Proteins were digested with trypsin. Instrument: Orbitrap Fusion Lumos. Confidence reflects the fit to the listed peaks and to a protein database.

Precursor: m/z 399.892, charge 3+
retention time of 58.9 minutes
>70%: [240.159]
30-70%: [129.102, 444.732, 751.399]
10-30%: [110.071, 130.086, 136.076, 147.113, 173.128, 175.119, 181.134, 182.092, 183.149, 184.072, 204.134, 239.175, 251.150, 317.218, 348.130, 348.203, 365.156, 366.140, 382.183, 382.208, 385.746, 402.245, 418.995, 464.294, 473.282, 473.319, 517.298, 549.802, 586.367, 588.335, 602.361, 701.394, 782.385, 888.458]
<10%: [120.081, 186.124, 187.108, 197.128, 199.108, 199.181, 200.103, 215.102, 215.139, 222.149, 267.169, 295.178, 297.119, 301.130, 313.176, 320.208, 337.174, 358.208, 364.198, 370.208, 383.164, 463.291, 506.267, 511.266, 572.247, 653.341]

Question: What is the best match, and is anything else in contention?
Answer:
#1 VPLHYAAELGK (prob. 99%)

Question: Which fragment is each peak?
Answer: 147.113 (y1); 204.134 (y2); 317.218 (y3); 517.298 (y5); 588.335 (y6); 751.399 (y7); 888.458 (y8); 444.732 (y8++); 549.802 (y10++); 197.128 (b2); 129.102 (y1-H2O); 130.086 (y1-NH3); 186.124 (y2-H2O); 187.108 (y2-NH3); 348.203 (internal-PLH); 511.266 (internal-PLHY); 653.341 (internal-PLHYAA); 110.071 (Imm-H); 136.076 (Imm-Y)

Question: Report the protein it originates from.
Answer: Phosphate system positive regulatory protein PHO81 (PHO81, P17442), residues 426 to 436.